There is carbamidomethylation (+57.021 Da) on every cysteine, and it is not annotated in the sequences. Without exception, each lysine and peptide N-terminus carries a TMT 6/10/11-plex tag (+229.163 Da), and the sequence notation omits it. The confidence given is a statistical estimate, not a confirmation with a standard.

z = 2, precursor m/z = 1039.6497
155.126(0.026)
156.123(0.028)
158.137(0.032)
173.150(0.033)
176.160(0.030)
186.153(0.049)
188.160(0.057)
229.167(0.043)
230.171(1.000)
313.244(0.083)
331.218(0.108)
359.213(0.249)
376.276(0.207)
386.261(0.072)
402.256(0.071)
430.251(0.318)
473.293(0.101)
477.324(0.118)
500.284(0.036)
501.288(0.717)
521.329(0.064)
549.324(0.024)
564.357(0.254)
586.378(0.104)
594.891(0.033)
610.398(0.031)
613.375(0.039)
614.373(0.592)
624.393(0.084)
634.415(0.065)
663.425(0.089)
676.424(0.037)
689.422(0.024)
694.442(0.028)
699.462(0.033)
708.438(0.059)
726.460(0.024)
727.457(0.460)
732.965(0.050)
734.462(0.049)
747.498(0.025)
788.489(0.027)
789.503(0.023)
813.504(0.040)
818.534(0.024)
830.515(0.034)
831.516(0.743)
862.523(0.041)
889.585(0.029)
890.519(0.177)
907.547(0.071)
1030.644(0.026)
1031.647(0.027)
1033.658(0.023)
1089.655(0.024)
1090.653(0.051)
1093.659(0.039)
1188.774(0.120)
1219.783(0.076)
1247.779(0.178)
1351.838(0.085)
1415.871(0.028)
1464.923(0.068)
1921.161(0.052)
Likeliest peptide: EAAILYKPAVSTK
Match confidence: very high
Not ruled out: n/a
Modified residues: only the fixed ones | Elemental formula: C88[13C]12H167N18[15N]3O25 | Precursor error: +4.5 ppm | Matched intensity: 86% | Observed mass: 2077.285 Da | Stretches of unproven order: none
Ion assignments: 376.276: y1; 477.324: y2; 564.357: y3; 663.425: y4; 734.462: y5; 831.516: y6; 1188.774: y7; 594.891: y7++; 1351.838: y8; 676.424: y8++; 1464.923: y9; 732.965: y9++; 789.503: y10++; 359.213: b1; 430.251: b2; 501.288: b3; 614.373: b4; 727.457: b5; 890.519: b6; 1247.779: b7; 624.393: b7++; 1415.871: b9; 708.438: b9++; 813.504: y6-H2O; 586.378: y7-NH3++; 331.218: a1; 402.256: a2; 473.293: a3; 699.462: a5; 862.523: a6; 1219.783: a7; 1030.644: precursor-H2O++; 521.329: internal YK; 634.415: internal LYK; 689.422: internal YKPA; 747.498: internal ILYK; 230.171: cleaved tag

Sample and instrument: Biological source: Mus musculus. The protease used was trypsin. Spectra from Q Exactive HF.